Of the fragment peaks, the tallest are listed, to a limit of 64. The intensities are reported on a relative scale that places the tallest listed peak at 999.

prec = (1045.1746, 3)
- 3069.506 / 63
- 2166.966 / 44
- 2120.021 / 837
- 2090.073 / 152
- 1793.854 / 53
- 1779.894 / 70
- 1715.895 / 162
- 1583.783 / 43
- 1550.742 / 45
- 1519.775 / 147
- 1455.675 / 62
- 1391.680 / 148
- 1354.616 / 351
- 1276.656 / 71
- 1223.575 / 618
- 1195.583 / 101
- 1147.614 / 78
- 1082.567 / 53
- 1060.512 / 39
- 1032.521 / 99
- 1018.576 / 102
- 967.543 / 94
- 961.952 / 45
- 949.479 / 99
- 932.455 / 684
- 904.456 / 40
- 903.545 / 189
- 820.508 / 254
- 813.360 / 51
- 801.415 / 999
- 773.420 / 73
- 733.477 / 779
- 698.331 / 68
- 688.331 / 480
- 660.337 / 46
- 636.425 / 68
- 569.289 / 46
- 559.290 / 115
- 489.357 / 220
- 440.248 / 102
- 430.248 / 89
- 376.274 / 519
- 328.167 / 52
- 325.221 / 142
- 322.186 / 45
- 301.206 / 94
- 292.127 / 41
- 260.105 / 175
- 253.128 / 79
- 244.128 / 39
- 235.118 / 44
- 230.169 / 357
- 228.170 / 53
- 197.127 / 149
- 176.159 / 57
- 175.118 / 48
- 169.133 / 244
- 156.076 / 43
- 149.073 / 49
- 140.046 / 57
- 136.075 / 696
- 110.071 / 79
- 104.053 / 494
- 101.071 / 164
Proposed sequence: AEEELMQYMPVK(+229.16)DEEDM(+15.99)SPFLK(+229.16) 0.90
PTMs: a TMT 6/10/11-plex tag on K12, oxidation on M17 and a TMT 6/10/11-plex tag on K22; Precursor mass error: -2.9 ppm; Protein's organism: Nematostella vectensis; Observed mass: 3132.502 Da; Order not shown by the fragments: A1-K12
Marked peaks: 101.071 is imm(Q) | 104.053 is imm(M) | 136.075 is imm(Y) | 230.169 is cleaved tag | 328.167 is internal-MPV | 376.274 is y1 | 489.357 is y2 | 636.425 is y3 | 733.477 is y4 | 820.508 is y5 | 903.545 is y6-CH4SO | 961.952 is b14++ | 967.543 is y6 | 1018.576 is y7-CH4SO | 1082.567 is y7 | 1147.614 is y8-CH4SO | 1276.656 is y9-CH4SO | 1391.680 is y10-CH4SO | 1455.675 is y10 | 1793.854 is b13 | 2166.966 is b16

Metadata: Sample source (organism): Nematostella vectensis. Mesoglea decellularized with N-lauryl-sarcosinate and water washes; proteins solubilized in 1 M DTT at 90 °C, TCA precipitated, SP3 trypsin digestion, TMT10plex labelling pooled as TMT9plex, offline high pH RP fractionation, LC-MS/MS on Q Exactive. The sample: material: decellularized mesoglea (extracellular matrix). Digestion protease: trypsin. Spectra were acquired on Q Exactive.